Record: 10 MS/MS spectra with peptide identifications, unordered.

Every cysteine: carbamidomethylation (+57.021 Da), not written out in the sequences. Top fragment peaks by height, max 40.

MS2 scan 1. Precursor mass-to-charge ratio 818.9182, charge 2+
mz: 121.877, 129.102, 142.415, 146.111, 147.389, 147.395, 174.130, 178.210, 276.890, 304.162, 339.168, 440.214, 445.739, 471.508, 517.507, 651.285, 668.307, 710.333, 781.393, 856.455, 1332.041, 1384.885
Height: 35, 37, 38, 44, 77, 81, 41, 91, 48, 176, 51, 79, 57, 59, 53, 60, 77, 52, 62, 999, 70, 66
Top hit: [-17.0265]-QNITNNIPQVLDER - highly likely
PTMs: cyclisation to pyroglutamate on the N-terminus
Measured neutral mass: 1635.822 Da
Peak identities:
y2: 304.162
b3: 339.168
b4: 440.214
b6-NH3: 651.285
b6: 668.307
b7: 781.393
y7: 856.455

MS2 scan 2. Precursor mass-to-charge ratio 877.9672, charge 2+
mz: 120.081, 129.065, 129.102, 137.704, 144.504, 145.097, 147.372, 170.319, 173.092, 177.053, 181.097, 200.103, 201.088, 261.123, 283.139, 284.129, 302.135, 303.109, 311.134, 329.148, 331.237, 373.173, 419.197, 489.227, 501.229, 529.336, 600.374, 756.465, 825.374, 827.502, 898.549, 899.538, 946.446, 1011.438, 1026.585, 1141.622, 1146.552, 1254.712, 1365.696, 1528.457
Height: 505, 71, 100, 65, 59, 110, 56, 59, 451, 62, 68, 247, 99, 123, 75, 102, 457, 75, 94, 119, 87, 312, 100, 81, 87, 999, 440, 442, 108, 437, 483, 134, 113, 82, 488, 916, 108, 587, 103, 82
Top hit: TAEAQLDGAAAGVAPTLAK - almost certain
PTMs: none
Measured neutral mass: 1753.920 Da
Peak identities:
GA internal: 129.065
y1-H2O: 129.102
a2: 145.097
b2: 173.092
AQ internal: 200.103
AE internal: 201.088
b3-H2O: 284.129
b3: 302.135
EAQ-H2O internal: 311.134
EAQ internal: 329.148
y3: 331.237
b4: 373.173
b5: 501.229
y5: 529.336
y6: 600.374
y8: 756.465
y9: 827.502
y10: 898.549
y12: 1026.585
y13: 1141.622
y14: 1254.712

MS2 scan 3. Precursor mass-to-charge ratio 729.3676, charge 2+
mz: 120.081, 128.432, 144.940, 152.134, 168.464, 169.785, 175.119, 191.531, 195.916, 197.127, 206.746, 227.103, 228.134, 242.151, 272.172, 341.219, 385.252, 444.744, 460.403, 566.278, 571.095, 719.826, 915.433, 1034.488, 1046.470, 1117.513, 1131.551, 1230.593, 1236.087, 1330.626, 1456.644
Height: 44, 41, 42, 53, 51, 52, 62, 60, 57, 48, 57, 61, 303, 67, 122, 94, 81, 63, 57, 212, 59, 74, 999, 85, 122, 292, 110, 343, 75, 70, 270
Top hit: VQLAMPMSAGAEPR - highly likely
PTMs: none
Measured neutral mass: 1456.721 Da
Peak identities:
y1: 175.119
EP internal: 227.103
b2: 228.134
QL internal: 242.151
y2: 272.172
b3: 341.219
y9: 915.433
y10: 1046.470
y11: 1117.513
y12: 1230.593

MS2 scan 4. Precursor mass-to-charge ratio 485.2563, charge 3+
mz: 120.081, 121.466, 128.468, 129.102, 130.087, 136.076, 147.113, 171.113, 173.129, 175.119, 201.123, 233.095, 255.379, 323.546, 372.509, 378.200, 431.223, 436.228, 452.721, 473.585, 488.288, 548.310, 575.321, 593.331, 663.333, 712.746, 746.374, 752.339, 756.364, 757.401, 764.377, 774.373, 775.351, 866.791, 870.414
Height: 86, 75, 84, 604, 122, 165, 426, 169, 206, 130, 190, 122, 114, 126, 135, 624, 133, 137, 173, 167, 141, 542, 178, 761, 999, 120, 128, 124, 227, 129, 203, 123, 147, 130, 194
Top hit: KLYTSPTDGLSGSK - highly likely
PTMs: none
Measured neutral mass: 1452.747 Da
Peak identities:
y1-H2O: 129.102
y1-NH3: 130.087
immonium Y: 136.076
y1: 147.113
GL internal: 171.113
LS-CO internal: 173.129
LS internal: 201.123
y4: 378.200
y9++: 431.223
b4-H2O: 488.288
y6: 548.310
b5-H2O: 575.321
b5: 593.331
y7: 663.333
y8-H2O: 746.374
y8: 764.377

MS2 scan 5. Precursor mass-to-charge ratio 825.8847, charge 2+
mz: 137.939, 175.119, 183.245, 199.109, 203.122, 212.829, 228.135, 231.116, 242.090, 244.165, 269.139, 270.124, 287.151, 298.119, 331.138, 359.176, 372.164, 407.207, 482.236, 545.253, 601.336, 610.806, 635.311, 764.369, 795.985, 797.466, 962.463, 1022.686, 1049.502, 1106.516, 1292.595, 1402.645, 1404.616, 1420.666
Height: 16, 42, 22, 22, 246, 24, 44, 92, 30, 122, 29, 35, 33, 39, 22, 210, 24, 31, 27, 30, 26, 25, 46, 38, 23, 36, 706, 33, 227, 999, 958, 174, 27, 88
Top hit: MVQWGSPTEEVTMR - almost certain
PTMs: none
Measured neutral mass: 1649.755 Da
Peak identities:
y1: 175.119
PT internal: 199.109
a2: 203.122
VQ internal: 228.135
b2: 231.116
WGS internal: 331.138
b3: 359.176
QWG internal: 372.164
y3: 407.207
b4: 545.253
y5: 635.311
y6: 764.369
y8: 962.463
y9: 1049.502
y10: 1106.516
y11: 1292.595
y12-H2O: 1402.645
y12: 1420.666

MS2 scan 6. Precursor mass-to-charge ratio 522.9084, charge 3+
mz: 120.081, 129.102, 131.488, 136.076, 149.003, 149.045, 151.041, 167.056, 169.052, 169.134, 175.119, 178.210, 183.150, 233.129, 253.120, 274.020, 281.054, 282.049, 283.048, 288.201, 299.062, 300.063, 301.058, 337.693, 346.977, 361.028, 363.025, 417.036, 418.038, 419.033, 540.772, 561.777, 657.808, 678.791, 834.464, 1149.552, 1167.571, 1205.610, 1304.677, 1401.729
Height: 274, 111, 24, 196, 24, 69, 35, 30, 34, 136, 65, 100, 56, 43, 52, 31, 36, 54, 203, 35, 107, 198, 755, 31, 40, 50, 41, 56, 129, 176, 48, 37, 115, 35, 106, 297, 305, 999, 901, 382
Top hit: KEDIETLHNSM[+15.9949]FS - highly likely
PTMs: oxidation on M11
Measured neutral mass: 1565.703 Da
Peak identities:
immonium F: 120.081
y2: 253.120
b9++: 540.772
b11++: 657.808
b10-H2O: 1149.552
b10: 1167.571

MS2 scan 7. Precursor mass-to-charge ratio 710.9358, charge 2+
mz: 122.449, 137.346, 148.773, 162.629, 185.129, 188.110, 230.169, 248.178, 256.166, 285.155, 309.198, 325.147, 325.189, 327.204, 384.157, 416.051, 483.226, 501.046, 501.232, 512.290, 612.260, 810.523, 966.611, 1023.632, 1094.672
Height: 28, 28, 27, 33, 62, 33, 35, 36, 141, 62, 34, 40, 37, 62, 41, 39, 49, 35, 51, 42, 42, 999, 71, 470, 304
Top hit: ALAAAGGVPGLLAALR - highly likely
PTMs: none
Measured neutral mass: 1419.857 Da
Peak identities:
b2: 185.129
b3: 256.166
AGGV internal: 285.155
b4-H2O: 309.198
b4: 327.204
b7: 512.290
y8: 810.523
y10: 966.611
y11: 1023.632
y12: 1094.672

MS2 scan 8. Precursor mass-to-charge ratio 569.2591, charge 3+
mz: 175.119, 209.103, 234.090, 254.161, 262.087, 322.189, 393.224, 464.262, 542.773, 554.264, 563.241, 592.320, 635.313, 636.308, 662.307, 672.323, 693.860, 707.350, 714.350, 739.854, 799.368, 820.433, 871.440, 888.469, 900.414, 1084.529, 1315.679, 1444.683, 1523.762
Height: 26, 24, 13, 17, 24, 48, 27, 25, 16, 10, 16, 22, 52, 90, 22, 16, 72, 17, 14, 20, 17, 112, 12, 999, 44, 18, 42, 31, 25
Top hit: TCTCVAITHVESGDR - highly likely
PTMs: only the fixed ones
Measured neutral mass: 1704.755 Da
Peak identities:
y1: 175.119
a2: 234.090
b2: 262.087
y10++: 542.773
y5: 563.241
y6: 662.307
y12++: 672.323
y7: 799.368
y8: 900.414
y10: 1084.529
y13: 1444.683

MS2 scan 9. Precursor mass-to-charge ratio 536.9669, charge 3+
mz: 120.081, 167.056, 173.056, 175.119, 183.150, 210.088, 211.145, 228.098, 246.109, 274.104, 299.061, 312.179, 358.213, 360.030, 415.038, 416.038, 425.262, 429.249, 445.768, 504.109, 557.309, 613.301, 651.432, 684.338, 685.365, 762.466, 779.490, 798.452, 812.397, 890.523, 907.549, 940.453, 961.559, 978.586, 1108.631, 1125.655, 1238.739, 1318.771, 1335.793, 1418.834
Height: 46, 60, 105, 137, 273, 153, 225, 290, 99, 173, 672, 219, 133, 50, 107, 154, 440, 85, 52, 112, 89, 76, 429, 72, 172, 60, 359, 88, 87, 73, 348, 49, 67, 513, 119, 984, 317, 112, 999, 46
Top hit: DGTPLFAQQLLLHR - almost certain
PTMs: none
Measured neutral mass: 1607.879 Da
Peak identities:
immonium F: 120.081
b2: 173.056
y1: 175.119
PL-CO internal: 183.150
PL internal: 211.145
a3: 246.109
b3: 274.104
y2: 312.179
PLF internal: 358.213
y3: 425.262
PLFA internal: 429.249
y7-NH3++: 445.768
PLFAQ internal: 557.309
b6-H2O: 613.301
y5: 651.432
b7-H2O: 684.338
PLFAQQ internal: 685.365
y6-NH3: 762.466
y6: 779.490
b8-H2O: 812.397
y7-NH3: 890.523
y7: 907.549
b9-H2O: 940.453
y8-NH3: 961.559
y8: 978.586
y9-NH3: 1108.631
y9: 1125.655
y10: 1238.739
y11-NH3: 1318.771
y11: 1335.793
y12-H2O: 1418.834

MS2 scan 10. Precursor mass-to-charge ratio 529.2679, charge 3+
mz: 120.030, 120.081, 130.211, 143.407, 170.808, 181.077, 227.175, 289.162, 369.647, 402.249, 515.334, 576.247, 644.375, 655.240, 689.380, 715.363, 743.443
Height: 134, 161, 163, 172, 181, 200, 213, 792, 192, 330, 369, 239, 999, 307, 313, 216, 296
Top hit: EPEMADAVVELIGGR - highly likely
PTMs: none
Measured neutral mass: 1584.782 Da
Peak identities:
LI internal: 227.175
y3: 289.162
y4: 402.249
y5: 515.334
y6: 644.375
b6-H2O: 655.240
y7: 743.443

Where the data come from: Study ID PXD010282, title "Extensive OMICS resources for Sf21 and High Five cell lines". The study covers Spodoptera frugiperda and Trichoplusia ni. Cleavage enzyme: trypsin. Processing: isotope clusters collapsed and converted to charge 1; other peaks left as measured.